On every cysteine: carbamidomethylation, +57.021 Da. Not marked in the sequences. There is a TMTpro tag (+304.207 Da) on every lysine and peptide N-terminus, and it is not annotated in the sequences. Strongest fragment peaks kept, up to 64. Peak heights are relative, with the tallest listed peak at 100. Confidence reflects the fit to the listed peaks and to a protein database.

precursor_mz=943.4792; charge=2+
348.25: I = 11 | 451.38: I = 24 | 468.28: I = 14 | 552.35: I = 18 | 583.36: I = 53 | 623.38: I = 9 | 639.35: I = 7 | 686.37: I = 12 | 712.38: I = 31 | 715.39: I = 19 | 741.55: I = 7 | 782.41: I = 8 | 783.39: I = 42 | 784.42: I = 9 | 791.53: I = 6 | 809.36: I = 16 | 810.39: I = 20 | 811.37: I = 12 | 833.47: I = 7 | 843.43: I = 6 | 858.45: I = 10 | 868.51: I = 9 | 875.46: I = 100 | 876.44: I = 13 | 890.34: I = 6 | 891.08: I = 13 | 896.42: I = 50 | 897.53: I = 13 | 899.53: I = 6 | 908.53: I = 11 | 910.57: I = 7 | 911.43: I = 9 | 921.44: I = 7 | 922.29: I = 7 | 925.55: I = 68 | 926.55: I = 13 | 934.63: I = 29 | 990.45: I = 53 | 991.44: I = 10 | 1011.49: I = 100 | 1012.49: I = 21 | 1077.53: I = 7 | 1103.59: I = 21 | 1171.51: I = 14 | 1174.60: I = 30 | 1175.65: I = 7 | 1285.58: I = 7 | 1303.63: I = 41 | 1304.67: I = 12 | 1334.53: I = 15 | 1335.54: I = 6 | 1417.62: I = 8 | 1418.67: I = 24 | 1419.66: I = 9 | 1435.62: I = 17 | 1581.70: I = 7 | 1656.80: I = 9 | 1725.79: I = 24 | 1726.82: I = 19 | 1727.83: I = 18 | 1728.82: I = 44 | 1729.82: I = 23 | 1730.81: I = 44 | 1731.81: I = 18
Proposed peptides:
#1 YDEAIDCYTK (prob. 0.99)
Mods: only the fixed ones | Share of listed intensity explained: 63% | Backbone bonds with an ion: 9 of 9 | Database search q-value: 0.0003 | Neutral mass: 1884.944 Da | Order not fixed by the main ion series: none
Labelled peaks: 451.38 is y1 | 468.28 is b1 | 552.35 is y2 | 583.36 is b2 | 712.38 is b3 | 715.39 is y3 | 783.39 is b4 | 784.42 is b4 13C | 858.45 is y4-NH3 | 868.51 is a5 | 875.46 is y4 | 876.44 is y4 13C | 896.42 is b5 | 897.53 is b5 13C | 934.63 is precursor-H2O 2+ | 990.45 is y5 | 991.44 is y5 13C | 1011.49 is b6 | 1012.49 is b6 13C | 1103.59 is y6 | 1171.51 is b7 | 1174.60 is y7 | 1175.65 is y7 13C | 1285.58 is y8-H2O | 1303.63 is y8 | 1304.67 is y8 13C | 1334.53 is b8 | 1335.54 is b8 13C | 1417.62 is b9-H2O | 1418.67 is y9 | 1419.66 is y9 13C | 1435.62 is b9

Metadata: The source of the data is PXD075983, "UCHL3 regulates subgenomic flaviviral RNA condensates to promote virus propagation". Sampled organism(s): Homo sapiens. Recorded for this sample: strain: HEK293; material: streptavidin pulldown of cell lysate; extract: biotinylated proteins (BASU proximity labelling, streptavidin enrichment); mixed conditions: ZIKV sfRNA-BoxB or control RNA motif, Zika virus or mock infection. Enzyme used for proteolysis: trypsin. Setup: Q Exactive HF, CID. Fragment tolerance: 0.5 m/z.